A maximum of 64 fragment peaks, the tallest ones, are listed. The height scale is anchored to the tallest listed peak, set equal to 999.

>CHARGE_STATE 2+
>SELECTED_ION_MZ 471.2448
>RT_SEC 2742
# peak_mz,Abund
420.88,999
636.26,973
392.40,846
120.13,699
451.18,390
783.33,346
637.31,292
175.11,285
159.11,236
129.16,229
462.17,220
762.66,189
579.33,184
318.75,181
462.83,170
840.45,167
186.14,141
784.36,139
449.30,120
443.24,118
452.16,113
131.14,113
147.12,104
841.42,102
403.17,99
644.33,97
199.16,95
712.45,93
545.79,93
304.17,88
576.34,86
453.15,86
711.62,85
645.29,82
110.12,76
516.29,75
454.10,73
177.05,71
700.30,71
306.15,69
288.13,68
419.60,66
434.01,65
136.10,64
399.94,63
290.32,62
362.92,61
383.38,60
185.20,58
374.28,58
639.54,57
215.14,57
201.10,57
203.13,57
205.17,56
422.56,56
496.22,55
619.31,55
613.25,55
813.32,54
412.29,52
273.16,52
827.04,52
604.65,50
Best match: TGFGKFER
Est. probability: 0.99
Lower-ranked matches: none
Error: -1.7 ppm
Backbone bonds with an ion: 7 of 7
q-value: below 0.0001
Neutral mass: 940.475 Da
Labelled peaks:
* 120.13 = immonium F
* 131.14 = a2
* 159.11 = b2
* 175.11 = y1
* 288.13 = b3-H2O
* 290.32 = y4²⁺
* 304.17 = y2
* 306.15 = b3
* 318.75 = y5²⁺
* 392.40 = y6²⁺
* 420.88 = y7²⁺
* 451.18 = y3
* 452.16 = y3+i
* 462.17 = p-H2O²⁺
* 579.33 = y4
* 619.31 = y5-NH3
* 636.26 = y5
* 637.31 = y5+i
* 783.33 = y6
* 784.36 = y6+i
* 840.45 = y7
* 841.42 = y7+i

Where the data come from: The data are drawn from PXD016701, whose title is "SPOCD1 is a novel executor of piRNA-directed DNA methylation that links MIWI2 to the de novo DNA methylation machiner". Organism of origin: Mus musculus. The proteins had been digested by trypsin. Instrument: Orbitrap Fusion Lumos (fragmentation by HCD). MS2 resolution: low (0.5 m/z tolerance).